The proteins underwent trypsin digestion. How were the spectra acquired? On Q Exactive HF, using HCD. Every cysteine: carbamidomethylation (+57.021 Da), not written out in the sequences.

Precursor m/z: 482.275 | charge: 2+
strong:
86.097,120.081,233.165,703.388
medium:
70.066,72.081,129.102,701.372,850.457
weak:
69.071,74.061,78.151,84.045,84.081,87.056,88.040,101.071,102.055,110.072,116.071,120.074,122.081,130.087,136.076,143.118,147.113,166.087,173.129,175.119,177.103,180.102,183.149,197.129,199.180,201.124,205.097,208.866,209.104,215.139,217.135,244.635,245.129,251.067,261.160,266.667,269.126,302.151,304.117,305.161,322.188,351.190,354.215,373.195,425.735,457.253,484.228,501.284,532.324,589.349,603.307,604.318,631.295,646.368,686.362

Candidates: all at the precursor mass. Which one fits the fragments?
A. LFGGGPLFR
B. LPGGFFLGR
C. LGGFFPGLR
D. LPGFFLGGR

A, peptide LFGGGPLFR. The b and y ion matches total 10 for A, 3 for B, 4 for C and 3 for D.

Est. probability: 99%
Assigned peaks: 175.119 y1 | 322.188 y2 | 532.324 y4 | 266.667 y4 2+ | 589.349 y5 | 646.368 y6 | 703.388 y7 | 850.457 y8 | 425.735 y8 2+ | 261.160 b2 | 305.161 y2-NH3 | 686.362 y7-NH3 | 233.165 a2 | 177.103 int(FG-CO) | 205.097 int(FG) | 269.126 int(GGGP) | 70.066 P immonium | 86.097 L/I immonium | 120.081 F immonium